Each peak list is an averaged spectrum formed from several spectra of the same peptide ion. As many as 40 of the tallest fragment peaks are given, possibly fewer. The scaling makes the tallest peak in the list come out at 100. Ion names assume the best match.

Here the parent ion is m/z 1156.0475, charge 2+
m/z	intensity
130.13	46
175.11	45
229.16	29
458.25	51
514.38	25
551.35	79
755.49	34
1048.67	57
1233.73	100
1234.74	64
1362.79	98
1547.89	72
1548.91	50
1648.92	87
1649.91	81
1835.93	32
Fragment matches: [(551.35, "y5"), (1048.67, "y10"), (1233.73, "y12"), (1362.79, "y13"), (1649.91, "y16"), (1835.93, "y17"), (130.13, "y1-NH3"), (458.25, "b4-H2O"), (1234.74, "y12 iso1")]
Candidate: QEAFWTN(+0.98)AEANAVVVEADAFK
ID confidence: about even, 60%
Other candidates: QEAFWTNAEAN(+0.98)AVVVEADAFK - less likely, 25%
These differ only in where the modification sits.

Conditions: The material is from Zea mays. The method of fragmentation was HCD. Expect fragment mass errors of up to 0.5 m/z.